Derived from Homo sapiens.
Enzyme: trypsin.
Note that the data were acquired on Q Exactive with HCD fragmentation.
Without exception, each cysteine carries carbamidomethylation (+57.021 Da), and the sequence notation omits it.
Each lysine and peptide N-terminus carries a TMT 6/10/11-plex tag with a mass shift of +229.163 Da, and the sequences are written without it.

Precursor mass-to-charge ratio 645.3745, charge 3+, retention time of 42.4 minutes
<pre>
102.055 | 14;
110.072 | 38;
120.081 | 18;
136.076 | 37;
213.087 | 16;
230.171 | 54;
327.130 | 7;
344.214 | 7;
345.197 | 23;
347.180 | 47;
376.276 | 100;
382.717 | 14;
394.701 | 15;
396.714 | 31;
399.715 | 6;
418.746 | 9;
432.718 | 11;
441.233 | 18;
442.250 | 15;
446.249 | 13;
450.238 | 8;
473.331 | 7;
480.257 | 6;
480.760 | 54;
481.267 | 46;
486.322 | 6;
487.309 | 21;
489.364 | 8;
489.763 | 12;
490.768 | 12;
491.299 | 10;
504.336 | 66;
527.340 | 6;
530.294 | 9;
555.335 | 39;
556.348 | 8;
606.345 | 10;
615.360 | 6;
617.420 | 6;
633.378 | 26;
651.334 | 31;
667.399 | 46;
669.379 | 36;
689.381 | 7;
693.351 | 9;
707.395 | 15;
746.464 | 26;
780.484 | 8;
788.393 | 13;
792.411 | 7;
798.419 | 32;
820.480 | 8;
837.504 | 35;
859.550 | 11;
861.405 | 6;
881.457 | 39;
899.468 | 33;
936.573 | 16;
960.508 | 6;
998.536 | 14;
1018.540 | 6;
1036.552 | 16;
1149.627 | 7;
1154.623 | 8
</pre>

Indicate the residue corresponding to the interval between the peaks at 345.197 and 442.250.
For a gap of 97.053, the match is proline (P), with residue mass 97.053.

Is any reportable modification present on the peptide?
No modifications to list.

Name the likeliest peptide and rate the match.
DPLNETVVGLYQK (99%)

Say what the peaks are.
376.276 (y1), 504.336 (y2), 230.171 (intact tag), 667.399 (y3), 881.457 (b6-H2O), 555.335 (b3), 136.076 (imm. Y), 669.379 (b4), 837.504 (y5), 899.468 (b6), 798.419 (b5), 345.197 (b1), 487.309 (y2-NH3), 936.573 (y6), 442.250 (b2), 102.055 (imm. E), 998.536 (b7), 1154.623 (b9), 820.480 (y5-NH3), 780.484 (y4), 527.340 (a3), 486.322 (y2-H2O)
Another precursor seems to contribute: GTFATLSELHCDK, 3+, precursor 646.35. Ions: 606.345 (b4), 651.334 (y3), 707.395 (b5), 788.393 (y4), 1036.552 (b8)